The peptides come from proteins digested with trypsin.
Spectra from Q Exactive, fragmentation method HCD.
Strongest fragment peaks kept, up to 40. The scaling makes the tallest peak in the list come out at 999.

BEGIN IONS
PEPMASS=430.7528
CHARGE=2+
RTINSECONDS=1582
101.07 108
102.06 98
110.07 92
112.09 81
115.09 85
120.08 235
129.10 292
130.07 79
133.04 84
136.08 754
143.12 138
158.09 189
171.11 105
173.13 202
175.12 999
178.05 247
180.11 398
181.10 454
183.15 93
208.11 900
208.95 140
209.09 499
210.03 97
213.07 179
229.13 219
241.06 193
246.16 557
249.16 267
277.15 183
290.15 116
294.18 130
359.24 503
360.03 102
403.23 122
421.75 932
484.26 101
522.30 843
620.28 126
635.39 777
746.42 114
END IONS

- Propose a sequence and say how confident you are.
  QPIYIAR
Confidence: confident

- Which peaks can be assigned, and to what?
  y1 175.12 | precursor-H2O 2+ 421.75 | b2-H2O 208.11 | y4 522.30 | y5 635.39 | imm Y 136.08 | y2 246.16 | y3 359.24 | b2-NH3 209.09 | internal IY-CO 249.16 | y2-NH3 229.13 | y1-NH3 158.09 | internal IY 277.15 | a1 101.07 | b4-H2O 484.26 | imm R-NH3 112.09

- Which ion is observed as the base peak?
  The signal at m/z 175.12 is annotated y1: the last residue (R), charge 1+.

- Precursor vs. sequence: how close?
  The calculated m/z comes out at 430.7531, for an error of -0.6 ppm.

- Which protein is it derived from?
  PLAT domain-containing protein (A0A1I8HLB4), residues 1926 to 1932; number of other genes with the same peptide: 1.

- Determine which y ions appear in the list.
  y1, y2, y3, y4 and y5.